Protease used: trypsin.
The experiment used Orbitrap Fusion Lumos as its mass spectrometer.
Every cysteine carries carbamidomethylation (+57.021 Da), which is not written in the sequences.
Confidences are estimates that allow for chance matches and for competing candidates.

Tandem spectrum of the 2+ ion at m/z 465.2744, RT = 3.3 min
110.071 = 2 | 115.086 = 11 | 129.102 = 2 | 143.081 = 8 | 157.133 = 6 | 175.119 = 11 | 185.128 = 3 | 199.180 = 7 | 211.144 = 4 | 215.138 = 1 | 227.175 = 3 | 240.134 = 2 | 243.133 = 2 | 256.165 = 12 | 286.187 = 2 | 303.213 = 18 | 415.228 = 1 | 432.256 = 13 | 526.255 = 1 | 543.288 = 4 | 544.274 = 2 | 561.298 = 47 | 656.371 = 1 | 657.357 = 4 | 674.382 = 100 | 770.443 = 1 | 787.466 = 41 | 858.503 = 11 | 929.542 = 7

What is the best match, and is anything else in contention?
* AAILEEKR, 0.99

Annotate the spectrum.
115.086 a2, 143.081 b2, 157.133 internal-AI-CO, 175.119 y1, 185.128 internal-AI, 199.180 internal-IL-CO, 215.138 internal-LE-CO, 227.175 internal-IL, 243.133 internal-LE, 256.165 b3, 286.187 y2-NH3, 303.213 y2, 415.228 y3-NH3, 432.256 y3, 543.288 y4-H2O, 544.274 y4-NH3, 561.298 y4, 656.371 y5-H2O, 657.357 y5-NH3, 674.382 y5, 770.443 y6-NH3, 787.466 y6, 858.503 y7, 929.542 precursor

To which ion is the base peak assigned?
Identity of m/z 674.382: y5 - the last 5 residues (LEEKR), charge 1+.

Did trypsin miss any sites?
The chain stayed uncut after K7, which makes 1.

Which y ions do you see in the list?
y1, y2, y3, y4, y5, y6 and y7.